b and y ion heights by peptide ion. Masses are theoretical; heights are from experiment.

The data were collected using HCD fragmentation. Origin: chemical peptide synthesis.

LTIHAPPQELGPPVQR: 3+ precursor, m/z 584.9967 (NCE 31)
175.12 80 y(1)
215.14 90 b(2)
250.15 20 y(4)^2+
298.68 380 y(5)^2+
303.18 10 y(2)
317.19 30 b(6)^2+
327.19 40 y(6)^2+
365.72 70 b(7)^2+
402.25 20 y(3)
429.75 110 b(8)^2+
465.28 50 b(4)
494.27 150 b(9)^2+
499.30 350 y(4)
536.32 210 b(5)
579.32 60 b(11)^2+
596.35 679 y(5)
609.34 50 y(11)^2+
633.37 110 b(6)
644.85 20 y(12)^2+
653.37 999 y(6)
730.42 30 b(7)
766.46 240 y(7)
858.48 160 b(8)
895.50 160 y(8)
987.53 290 b(9)
1023.56 10 y(9)
1100.61 10 b(10)
1157.63 60 b(11)

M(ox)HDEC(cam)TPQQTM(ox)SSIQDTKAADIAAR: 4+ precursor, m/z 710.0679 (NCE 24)
285.10 61 b(2)
395.63 41 b(6)^2+
400.13 41 b(3)
408.24 20 y(8)^2+
430.28 102 y(4)
444.15 61 b(7)^2+
458.76 122 y(9)^2+
508.18 122 b(8)^2+
529.17 82 b(4)
545.30 61 y(5)
565.62 163 y(16)^3+
572.21 224 b(9)^2+
580.31 61 y(11)^2+
608.30 41 y(17)^3+
622.74 143 b(10)^2+
636.85 82 y(12)^2+
680.36 224 y(13)^2+
683.34 999 y(19)^3+
687.38 102 y(7)
689.20 102 b(5)
717.02 61 y(20)^3+
723.88 510 y(14)^2+
790.25 836 b(6)
797.40 530 y(15)^2+
847.92 816 y(16)^2+
911.95 367 y(17)^2+
975.98 82 y(18)^2+
1024.51 82 y(19)^2+
1143.42 41 b(9)
1159.61 41 y(11)

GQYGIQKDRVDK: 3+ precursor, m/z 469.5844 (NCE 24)
147.11 30 y(1)
186.09 230 b(2)
349.15 20 b(3)
444.75 30 y(7)^2+
501.29 10 y(8)^2+
529.80 270 y(9)^2+
611.33 999 y(10)^2+
630.82 70 b(11)^2+
760.43 10 y(6)